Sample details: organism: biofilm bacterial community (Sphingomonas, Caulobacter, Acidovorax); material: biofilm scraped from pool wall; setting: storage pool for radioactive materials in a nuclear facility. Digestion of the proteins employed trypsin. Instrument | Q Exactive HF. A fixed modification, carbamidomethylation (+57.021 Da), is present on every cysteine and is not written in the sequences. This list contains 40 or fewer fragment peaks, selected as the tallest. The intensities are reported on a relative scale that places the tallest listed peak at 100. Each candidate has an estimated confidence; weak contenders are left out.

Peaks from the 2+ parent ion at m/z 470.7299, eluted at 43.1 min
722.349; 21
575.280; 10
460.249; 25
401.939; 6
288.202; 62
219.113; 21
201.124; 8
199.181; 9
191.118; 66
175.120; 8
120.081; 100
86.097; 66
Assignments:
y1	175.120
y2	288.202
y4	460.249
y5	575.280
y6	722.349
b2	219.113
a2	191.118
imm(L/I)	86.097
imm(F)	120.081
Call: AFFDGDIR
Conf.: 0.99
Other contenders: n/a
PTMs: none
Theoretical neutral mass: 939.4450 Da
Intensity explained: 94%
Bonds covered: 5 of 7